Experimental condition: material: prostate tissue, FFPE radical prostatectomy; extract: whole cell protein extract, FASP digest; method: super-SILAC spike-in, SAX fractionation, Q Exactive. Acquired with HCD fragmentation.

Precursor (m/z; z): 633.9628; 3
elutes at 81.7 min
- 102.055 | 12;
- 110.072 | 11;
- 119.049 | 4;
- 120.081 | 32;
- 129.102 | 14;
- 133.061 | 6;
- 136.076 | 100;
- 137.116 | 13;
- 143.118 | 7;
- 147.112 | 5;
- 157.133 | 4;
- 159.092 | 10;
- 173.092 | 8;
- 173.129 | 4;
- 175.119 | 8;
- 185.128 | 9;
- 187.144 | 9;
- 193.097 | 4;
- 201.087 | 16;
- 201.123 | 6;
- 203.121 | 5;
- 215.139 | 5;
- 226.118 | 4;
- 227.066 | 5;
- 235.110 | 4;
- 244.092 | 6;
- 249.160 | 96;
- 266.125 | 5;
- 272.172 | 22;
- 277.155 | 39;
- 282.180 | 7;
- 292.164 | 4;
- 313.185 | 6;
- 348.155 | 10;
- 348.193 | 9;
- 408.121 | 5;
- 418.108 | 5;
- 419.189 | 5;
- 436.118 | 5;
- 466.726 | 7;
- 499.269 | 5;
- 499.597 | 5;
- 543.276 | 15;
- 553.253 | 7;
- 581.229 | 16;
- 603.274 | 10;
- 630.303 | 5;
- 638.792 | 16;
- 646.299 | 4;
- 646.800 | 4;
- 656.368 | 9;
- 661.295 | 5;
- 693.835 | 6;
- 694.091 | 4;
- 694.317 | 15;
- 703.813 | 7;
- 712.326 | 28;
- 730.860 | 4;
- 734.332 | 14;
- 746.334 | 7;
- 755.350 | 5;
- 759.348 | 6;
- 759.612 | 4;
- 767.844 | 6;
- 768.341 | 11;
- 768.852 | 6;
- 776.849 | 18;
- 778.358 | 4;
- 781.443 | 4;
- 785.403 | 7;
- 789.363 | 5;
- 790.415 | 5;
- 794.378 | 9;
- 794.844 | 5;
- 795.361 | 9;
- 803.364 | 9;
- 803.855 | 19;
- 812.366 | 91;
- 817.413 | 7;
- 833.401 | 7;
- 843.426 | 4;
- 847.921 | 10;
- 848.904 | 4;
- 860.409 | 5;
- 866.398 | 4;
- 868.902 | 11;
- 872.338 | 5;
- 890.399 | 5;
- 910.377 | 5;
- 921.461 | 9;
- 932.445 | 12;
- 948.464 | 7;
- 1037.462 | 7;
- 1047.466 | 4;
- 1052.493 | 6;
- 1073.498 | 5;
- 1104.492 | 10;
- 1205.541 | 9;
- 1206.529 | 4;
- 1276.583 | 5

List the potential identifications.
YLAEFATGN[+0.9840]DRKEAAEN, confident

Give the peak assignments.
imm(E)	102.06
imm(F)	120.08
y1	133.06
imm(Y)	136.08
internal-LA-CO	157.13
internal-AT	173.09
internal-LA	185.13
internal-AE	201.09
y2-H2O	244.09
a2	249.16
b2	277.16
internal-AEF	348.16
b3	348.19
y8++	466.73
y11++	603.27
y12++	638.79
y13-NH3++	703.81
y13++	712.33
y14-H2O++	767.84
y14-NH3++	768.34
y14++	776.85
y15-H2O++	803.36
y15-NH3++	803.86
y15++	812.37
y7	817.41
y16++	868.90
y8	932.45
y9	1047.47
y10	1104.49
y11	1205.54
y12	1276.58

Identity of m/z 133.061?
The ion y1 accounts for m/z 133.061: the last residue (N), charge 1+.

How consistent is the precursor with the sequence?
Since the calculated m/z is 633.9622, the error works out to +1.0 ppm.

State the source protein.
14-3-3 protein epsilon (YWHAE, P62258), residues 131 to 147.